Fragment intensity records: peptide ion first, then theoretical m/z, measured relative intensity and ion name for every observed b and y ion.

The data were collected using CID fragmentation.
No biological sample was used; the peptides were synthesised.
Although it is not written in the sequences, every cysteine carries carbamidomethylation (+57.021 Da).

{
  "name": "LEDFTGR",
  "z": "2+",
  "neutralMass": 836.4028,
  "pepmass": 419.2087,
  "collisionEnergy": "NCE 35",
  "mass_to_charge": [175.119, 232.140, 240.632, 243.134, 298.145, 333.188, 358.161, 362.667, 480.257, 505.229, 595.283, 606.277, 663.298, 724.326],
  "abundance": [1, 3, 1, 43, 1, 7, 8, 1, 10, 2, 100, 1, 1, 8],
  "ann": ["y1", "y2", "y4^2", "b2", "y5^2", "y3", "b3", "y6^2", "y4", "b4", "y5", "b5", "b6", "y6"]
}

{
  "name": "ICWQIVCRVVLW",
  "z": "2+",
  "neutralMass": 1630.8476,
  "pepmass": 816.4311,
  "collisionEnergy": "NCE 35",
  "mass_to_charge": [274.122, 318.181, 417.250, 460.201, 466.263, 516.318, 522.805, 558.776, 588.260, 608.310, 657.844, 672.419, 701.344, 714.386, 759.889, 800.412, 832.450, 931.518, 960.443, 1044.602, 1116.544, 1172.661, 1215.613, 1314.681, 1358.740, 1427.765],
  "abundance": [1, 18, 3, 1, 1, 1, 1, 6, 3, 36, 100, 9, 8, 76, 17, 4, 6, 6, 3, 4, 3, 2, 14, 44, 3, 4],
  "ann": ["b2", "y2", "y3", "b3", "y7^2", "y4", "y8^2", "b8^2", "b4", "b9^2", "b10^2", "y5", "b5", "b11^2", "y11^2", "b6", "y6", "y7", "b7", "y8", "b8", "y9", "b9", "b10", "y10", "b11"]
}

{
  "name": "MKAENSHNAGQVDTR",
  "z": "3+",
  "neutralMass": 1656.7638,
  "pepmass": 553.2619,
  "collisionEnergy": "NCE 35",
  "mass_to_charge": [166.094, 175.119, 196.100, 245.635, 260.143, 276.167, 287.636, 309.664, 331.152, 331.180, 338.175, 391.194, 399.682, 430.715, 456.703, 460.222, 490.262, 492.222, 499.244, 520.733, 542.760, 574.265, 584.762, 599.782, 618.321, 634.296, 661.297, 664.303, 675.342, 691.810, 699.821, 742.333, 746.379, 763.869, 798.356, 860.422, 912.399, 983.436, 997.481, 1040.458, 1084.513, 1168.516, 1198.556, 1267.585, 1327.599, 1398.636],
  "abundance": [1, 1, 1, 1, 4, 39, 1, 1, 1, 1, 1, 4, 3, 1, 8, 2, 4, 9, 1, 3, 1, 1, 9, 6, 3, 5, 1, 3, 13, 100, 73, 1, 7, 7, 3, 5, 1, 1, 1, 1, 1, 1, 1, 1, 1, 1],
  "ann": ["b3^2", "y1", "y3^2", "y4^2", "b2", "y2", "b5^2", "y5^2", "b6^2", "b3", "y6^2", "y3", "b7^2", "y8^2", "b8^2", "b4", "y4", "b9^2", "y9^2", "b10^2", "y10^2", "b5", "b11^2", "y11^2", "y5", "b12^2", "b6", "y12^2", "y6", "b13^2", "y13^2", "b14^2", "y7", "y14^2", "b7", "y8", "b8", "b9", "y9", "b10", "y10", "b11", "y11", "b12", "y12", "y13"]
}

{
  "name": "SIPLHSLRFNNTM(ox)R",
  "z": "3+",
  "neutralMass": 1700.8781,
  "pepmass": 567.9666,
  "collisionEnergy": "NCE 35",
  "mass_to_charge": [175.119, 201.123, 212.105, 269.126, 298.176, 322.154, 326.148, 399.682, 411.260, 423.202, 452.772, 477.732, 526.306, 534.274, 537.245, 548.319, 577.790, 583.327, 635.351, 646.320, 651.288, 690.873, 702.862, 748.435, 751.388, 764.390, 798.356, 904.536, 1165.648],
  "abundance": [1, 3, 1, 1, 1, 1, 1, 1, 1, 1, 1, 1, 1, 1, 1, 1, 5, 1, 1, 7, 1, 1, 2, 1, 100, 1, 1, 1, 1],
  "ann": ["y1", "b2", "y3^2", "y4^2", "b3", "y2", "y5^2", "y6^2", "b4", "y3", "b8^2", "y7^2", "b9^2", "y8^2", "y4", "b5", "y9^2", "b10^2", "b6", "y10^2", "y5", "b12^2", "y11^2", "b7", "y12^2", "b13^2", "y6", "b8", "b10"]
}

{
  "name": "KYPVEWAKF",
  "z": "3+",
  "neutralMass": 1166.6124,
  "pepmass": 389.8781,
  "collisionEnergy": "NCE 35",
  "mass_to_charge": [166.086, 183.113, 195.113, 244.647, 276.152, 292.166, 294.181, 309.168, 340.674, 365.218, 390.208, 402.208, 437.727, 438.734, 488.287, 501.774, 520.266, 551.298, 617.329, 680.340, 803.409, 874.446],
  "abundance": [38, 1, 1, 13, 54, 5, 15, 100, 24, 33, 2, 21, 8, 6, 48, 42, 1, 83, 38, 10, 1, 2],
  "ann": ["y1", "y3^2", "b3^2", "b4^2", "y4^2", "b2", "y2", "b5^2", "y5^2", "y3", "y6^2", "b6^2", "b7^2", "y7^2", "b4", "b8^2", "y8^2", "y4", "b5", "y5", "b6", "b7"]
}

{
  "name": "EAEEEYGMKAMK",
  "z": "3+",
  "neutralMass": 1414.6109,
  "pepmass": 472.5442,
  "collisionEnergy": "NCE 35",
  "mass_to_charge": [147.113, 175.099, 201.087, 239.146, 278.153, 304.667, 330.130, 333.177, 349.190, 414.709, 459.172, 477.285, 479.230, 534.221, 543.752, 569.740, 588.215, 608.273, 608.326, 635.260, 643.791, 665.347, 751.278, 808.300, 828.411, 1138.472],
  "abundance": [2, 1, 2, 3, 1, 2, 1, 32, 4, 80, 1, 1, 86, 1, 100, 1, 3, 40, 40, 2, 3, 2, 1, 1, 1, 1],
  "ann": ["y1", "y3^2", "b2", "y4^2", "y2", "y5^2", "b3", "y6^2", "y3", "y7^2", "b4", "y4", "y8^2", "b9^2", "y9^2", "b10^2", "b5", "y10^2", "y5", "b11^2", "y11^2", "y6", "b6", "b7", "y7", "b10"]
}

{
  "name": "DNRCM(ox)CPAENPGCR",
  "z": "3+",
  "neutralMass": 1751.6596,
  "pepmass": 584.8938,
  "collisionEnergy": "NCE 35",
  "mass_to_charge": [175.119, 196.589, 230.077, 245.116, 302.137, 335.150, 347.126, 366.658, 386.178, 392.171, 402.177, 427.141, 450.703, 475.668, 489.224, 511.186, 530.719, 546.209, 575.707, 603.267, 604.236, 632.729, 681.255, 684.252, 693.244, 709.766, 732.309, 762.302, 789.781, 803.346, 819.324, 853.275, 900.399, 950.328, 1021.365, 1060.430, 1150.407, 1264.450, 1367.496],
  "abundance": [1, 1, 2, 13, 6, 3, 4, 4, 7, 9, 1, 31, 50, 6, 100, 42, 14, 13, 27, 72, 21, 87, 4, 6, 14, 4, 51, 16, 6, 8, 1, 31, 33, 1, 5, 2, 4, 3, 1],
  "ann": ["y1", "y3^2", "b2", "y4^2", "y5^2", "y2", "b5^2", "y6^2", "b3", "y3", "y7^2", "b6^2", "y8^2", "b7^2", "y4", "b8^2", "y9^2", "b4", "b9^2", "y5", "y10^2", "b10^2", "b11^2", "y11^2", "b5", "b12^2", "y6", "y12^2", "b13^2", "y7", "y13^2", "b6", "y8", "b7", "b8", "y9", "b9", "b10", "y11"]
}

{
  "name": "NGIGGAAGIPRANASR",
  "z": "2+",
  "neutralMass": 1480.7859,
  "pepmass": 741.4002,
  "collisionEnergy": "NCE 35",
  "mass_to_charge": [262.151, 285.156, 333.188, 342.177, 399.199, 447.231, 470.236, 471.267, 518.268, 518.288, 541.273, 542.305, 575.310, 598.294, 599.326, 654.344, 655.868, 674.369, 684.379, 711.378, 771.422, 808.431, 884.506, 941.528, 964.532, 1012.565, 1035.569, 1083.602, 1140.623, 1149.612, 1197.645, 1220.649, 1307.682, 1310.729],
  "abundance": [7, 18, 6, 6, 16, 11, 6, 29, 27, 27, 17, 12, 8, 20, 48, 28, 47, 32, 59, 100, 26, 4, 8, 19, 16, 13, 12, 5, 9, 9, 25, 7, 42, 1],
  "ann": ["y2", "b3", "y3", "b4", "b5", "y4", "b6", "y9^2", "y5", "b12^2", "b7", "y11^2", "b13^2", "b8", "y13^2", "b15^2", "y14^2", "y6", "y15^2", "b9", "y7", "b10", "y8", "y9", "b11", "y10", "b12", "y11", "y12", "b13", "y13", "b14", "b15", "y14"]
}

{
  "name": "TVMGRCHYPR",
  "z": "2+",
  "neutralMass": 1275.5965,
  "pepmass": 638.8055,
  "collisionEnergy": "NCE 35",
  "mass_to_charge": [201.123, 272.172, 273.147, 332.164, 353.162, 421.692, 435.235, 444.716, 473.227, 503.223, 545.286, 551.750, 572.294, 705.317, 732.325, 842.376, 888.426, 945.447, 1005.439, 1076.488, 1102.492],
  "abundance": [14, 31, 3, 2, 1, 19, 28, 12, 12, 31, 29, 12, 49, 23, 45, 26, 2, 7, 100, 5, 22],
  "ann": ["b2", "y2", "b5^2", "b3", "b6^2", "b7^2", "y3", "y6^2", "y7^2", "b8^2", "b5", "b9^2", "y4", "b6", "y5", "b7", "y6", "y7", "b8", "y8", "b9"]
}

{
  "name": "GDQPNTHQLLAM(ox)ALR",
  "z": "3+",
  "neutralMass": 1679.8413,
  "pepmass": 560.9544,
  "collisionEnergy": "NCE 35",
  "mass_to_charge": [173.056, 175.119, 180.124, 253.641, 288.203, 289.160, 301.114, 345.702, 359.240, 375.662, 398.167, 402.244, 439.691, 466.273, 496.233, 506.276, 512.210, 534.803, 552.775, 577.313, 585.327, 588.294, 613.258, 642.348, 661.812, 690.874, 697.330, 750.317, 753.872, 754.904, 803.481, 812.417, 878.375, 931.539, 991.459, 1068.598, 1104.543, 1175.580],
  "abundance": [3, 3, 1, 1, 3, 6, 7, 8, 5, 6, 2, 3, 2, 4, 17, 12, 4, 26, 37, 39, 3, 12, 6, 4, 7, 100, 6, 1, 11, 13, 3, 2, 2, 1, 3, 1, 1, 1],
  "ann": ["b2", "y1", "y3^2", "y4^2", "y2", "y5^2", "b3", "y6^2", "y3", "b7^2", "b4", "y7^2", "b8^2", "y8^2", "b9^2", "y4", "b5", "y9^2", "b10^2", "y5", "y10^2", "b11^2", "b6", "y11^2", "b12^2", "y12^2", "b13^2", "b7", "b14^2", "y13^2", "y7", "y14^2", "b8", "y8", "b9", "y9", "b10", "b11"]
}

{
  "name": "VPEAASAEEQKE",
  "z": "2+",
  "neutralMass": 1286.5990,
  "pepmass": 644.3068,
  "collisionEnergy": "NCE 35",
  "mass_to_charge": [197.128, 276.155, 326.171, 367.172, 397.208, 404.214, 410.688, 468.245, 481.725, 533.257, 546.246, 555.277, 570.780, 626.314, 662.299, 733.336, 755.357, 820.368, 884.400, 891.405, 962.443, 1012.458, 1091.485, 1140.553, 1188.538],
  "abundance": [7, 21, 13, 1, 16, 17, 1, 29, 1, 21, 3, 10, 5, 15, 31, 40, 30, 100, 43, 74, 73, 74, 56, 11, 13],
  "ann": ["b2", "y2", "b3", "y6^2", "b4", "y3", "y7^2", "b5", "y9^2", "y4", "y10^2", "b6", "b11^2", "b7", "y5", "y6", "b8", "y7", "b9", "y8", "y9", "b10", "y10", "b11", "y11"]
}

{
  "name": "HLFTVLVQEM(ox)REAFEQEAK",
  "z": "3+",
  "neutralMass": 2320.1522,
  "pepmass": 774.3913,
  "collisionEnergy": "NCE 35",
  "mass_to_charge": [218.150, 250.137, 251.150, 347.193, 356.213, 376.185, 398.219, 405.747, 475.251, 476.225, 499.266, 534.298, 554.275, 598.335, 604.294, 607.816, 627.793, 692.314, 711.419, 750.387, 751.362, 756.343, 785.906, 805.878, 822.399, 859.440, 862.420, 911.954, 923.961, 938.546, 951.442, 962.478, 1036.012, 1052.512, 1067.588, 1088.031, 1092.554, 1107.543, 1214.624, 1254.578, 1370.725, 1383.621, 1499.767, 1570.805, 1717.873],
  "abundance": [1, 1, 6, 1, 1, 1, 2, 1, 2, 1, 1, 1, 2, 2, 2, 1, 5, 5, 8, 14, 8, 49, 3, 4, 3, 7, 9, 9, 6, 1, 7, 23, 100, 9, 3, 3, 21, 1, 1, 1, 1, 1, 1, 1, 1],
  "ann": ["y2", "b4^2", "b2", "y3", "b6^2", "y6^2", "b3", "b7^2", "y4", "y8^2", "b4", "b9^2", "y9^2", "b5", "y5", "b10^2", "y10^2", "y11^2", "b6", "b12^2", "y6", "y12^2", "b13^2", "y13^2", "y7", "b14^2", "y14^2", "y15^2", "b15^2", "b8", "y8", "y16^2", "y17^2", "b17^2", "b9", "b18^2", "y18^2", "y9", "b10", "y10", "b11", "y11", "b12", "b13", "b14"]
}